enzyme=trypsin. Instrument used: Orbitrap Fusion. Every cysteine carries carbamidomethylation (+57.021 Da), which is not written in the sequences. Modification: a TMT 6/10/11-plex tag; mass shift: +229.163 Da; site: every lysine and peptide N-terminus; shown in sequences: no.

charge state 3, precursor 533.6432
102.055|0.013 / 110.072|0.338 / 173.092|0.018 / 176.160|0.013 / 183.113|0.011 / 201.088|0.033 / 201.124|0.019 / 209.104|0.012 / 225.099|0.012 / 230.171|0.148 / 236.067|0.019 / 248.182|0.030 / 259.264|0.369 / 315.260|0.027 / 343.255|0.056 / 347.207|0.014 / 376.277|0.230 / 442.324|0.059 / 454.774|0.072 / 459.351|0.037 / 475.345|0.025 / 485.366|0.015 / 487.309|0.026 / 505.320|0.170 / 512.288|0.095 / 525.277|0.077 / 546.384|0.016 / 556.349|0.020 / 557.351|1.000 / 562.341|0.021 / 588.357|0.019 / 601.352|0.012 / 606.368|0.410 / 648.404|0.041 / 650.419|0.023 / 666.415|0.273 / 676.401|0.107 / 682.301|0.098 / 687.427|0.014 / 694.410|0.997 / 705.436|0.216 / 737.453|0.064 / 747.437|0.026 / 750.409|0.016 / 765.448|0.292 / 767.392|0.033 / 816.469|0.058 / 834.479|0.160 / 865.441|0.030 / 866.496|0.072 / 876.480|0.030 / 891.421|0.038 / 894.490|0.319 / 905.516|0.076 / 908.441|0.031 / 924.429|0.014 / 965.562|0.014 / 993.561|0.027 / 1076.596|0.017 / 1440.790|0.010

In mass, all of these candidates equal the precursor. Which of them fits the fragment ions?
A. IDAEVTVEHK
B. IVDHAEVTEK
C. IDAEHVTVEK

Option B: IVDHAEVTEK.

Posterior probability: 99%
Fragment ions: {"557.351": "b3", "694.410": "b4", "606.368": "y3", "110.072": "imm(H)", "894.490": "b6", "765.448": "b5", "666.415": "a4", "376.277": "y1", "705.436": "y4", "505.320": "y2", "834.479": "y5", "230.171": "intact tag", "676.401": "b4-H2O", "905.516": "y6", "866.496": "a6", "737.453": "a5", "442.324": "b2", "816.469": "y5-H2O", "343.255": "b1", "201.088": "int. AE", "876.480": "b6-H2O", "315.260": "a1", "993.561": "b7", "487.309": "y2-H2O", "747.437": "b5-H2O", "201.124": "int. VT", "588.357": "y3-H2O", "173.092": "int. AE-CO", "1076.596": "b8-H2O", "687.427": "y4-H2O", "965.562": "a7", "102.055": "imm(E)", "209.104": "int. HA", "183.113": "int. VT-H2O"}